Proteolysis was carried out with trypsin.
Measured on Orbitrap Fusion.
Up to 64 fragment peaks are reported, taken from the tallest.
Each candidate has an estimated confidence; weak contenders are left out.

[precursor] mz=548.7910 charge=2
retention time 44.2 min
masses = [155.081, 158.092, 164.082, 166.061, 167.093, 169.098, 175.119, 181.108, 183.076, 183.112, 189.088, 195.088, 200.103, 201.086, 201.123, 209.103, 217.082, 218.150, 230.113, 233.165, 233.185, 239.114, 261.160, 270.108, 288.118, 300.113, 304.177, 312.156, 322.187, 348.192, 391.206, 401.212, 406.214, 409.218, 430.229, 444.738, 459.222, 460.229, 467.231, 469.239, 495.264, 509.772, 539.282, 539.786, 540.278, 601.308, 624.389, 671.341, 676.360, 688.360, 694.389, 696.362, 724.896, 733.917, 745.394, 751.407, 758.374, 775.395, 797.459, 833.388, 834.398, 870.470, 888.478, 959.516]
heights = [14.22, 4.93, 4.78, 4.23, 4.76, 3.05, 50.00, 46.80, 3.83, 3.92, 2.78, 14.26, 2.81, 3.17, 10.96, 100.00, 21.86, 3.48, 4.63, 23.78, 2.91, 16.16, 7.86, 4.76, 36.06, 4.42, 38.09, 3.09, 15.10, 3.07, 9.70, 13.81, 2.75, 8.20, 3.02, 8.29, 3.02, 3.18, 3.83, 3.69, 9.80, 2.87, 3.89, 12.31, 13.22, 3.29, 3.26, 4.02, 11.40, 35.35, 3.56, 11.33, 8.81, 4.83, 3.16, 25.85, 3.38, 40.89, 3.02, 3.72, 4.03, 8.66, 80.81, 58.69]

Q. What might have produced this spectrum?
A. HALSPSLSER
Match probability: 99%
Could also be: -

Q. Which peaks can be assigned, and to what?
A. 175.119 (y1) | 688.360 (y6) | 775.395 (y7) | 888.478 (y8) | 444.738 (y8^2) | 959.516 (y9) | 209.103 (b2) | 322.187 (b3) | 409.218 (b4) | 158.092 (y1-17) | 671.341 (y6-17) | 758.374 (y7-17) | 870.470 (y8-18) | 304.177 (b3-18) | 391.206 (b4-18) | 181.108 (a2) | 539.786 (precursor-18^2) | 540.278 (precursor-17^2) | 183.112 (internal-LS-18) | 189.088 (internal-SE-28) | 201.123 (internal-LS) | 217.082 (internal-SE)